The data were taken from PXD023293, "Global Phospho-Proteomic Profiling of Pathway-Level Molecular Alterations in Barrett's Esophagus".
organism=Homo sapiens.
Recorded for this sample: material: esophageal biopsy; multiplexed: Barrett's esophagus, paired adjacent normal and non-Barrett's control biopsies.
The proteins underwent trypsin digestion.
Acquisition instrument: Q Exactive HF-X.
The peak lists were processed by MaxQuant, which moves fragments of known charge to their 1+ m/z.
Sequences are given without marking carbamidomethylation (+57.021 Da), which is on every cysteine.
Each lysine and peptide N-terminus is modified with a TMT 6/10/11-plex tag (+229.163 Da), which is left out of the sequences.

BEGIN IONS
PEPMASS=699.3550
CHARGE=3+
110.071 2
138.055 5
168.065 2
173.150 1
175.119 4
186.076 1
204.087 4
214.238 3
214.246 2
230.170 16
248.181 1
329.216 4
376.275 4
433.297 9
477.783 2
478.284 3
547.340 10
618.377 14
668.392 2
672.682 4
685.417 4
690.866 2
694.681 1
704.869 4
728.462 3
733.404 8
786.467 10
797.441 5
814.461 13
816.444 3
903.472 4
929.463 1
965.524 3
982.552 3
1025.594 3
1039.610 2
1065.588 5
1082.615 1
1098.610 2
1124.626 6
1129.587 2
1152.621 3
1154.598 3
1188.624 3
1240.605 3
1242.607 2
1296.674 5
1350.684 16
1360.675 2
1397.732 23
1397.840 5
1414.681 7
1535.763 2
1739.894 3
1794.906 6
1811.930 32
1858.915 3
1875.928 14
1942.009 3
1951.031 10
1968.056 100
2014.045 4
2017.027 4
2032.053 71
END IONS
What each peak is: 376.275: y1, 433.297: y2, 547.340: y3, 618.377: y4, 733.404: y5, 685.417: b4, 814.461: b5, 982.552: b7, 1129.587: b8, 816.444: y6-64, 903.472: y7-64, 668.392: b4-17, 797.441: b5-17, 965.524: b7-17, 1065.588: b8-64, 1152.621: b9-64, 1414.681: b11-64, 786.467: a5, 230.170: tag ion
Candidates, best first:
1) LGREEPAM[Oxidation]SM[Oxidation]DANGK (confidence 0.99)
Modifications: oxidation on M8 and oxidation on M10 | Chemical formula: C80[13C]8H148N22[15N]2O30S2 | Theoretical neutral mass: 2095.0444 Da | Error: -0.6 ppm | Share of listed intensity explained: 24% | Bond coverage: 9 of 14 | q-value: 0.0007 | Organism: Homo sapiens | Measured neutral mass: 2095.043 Da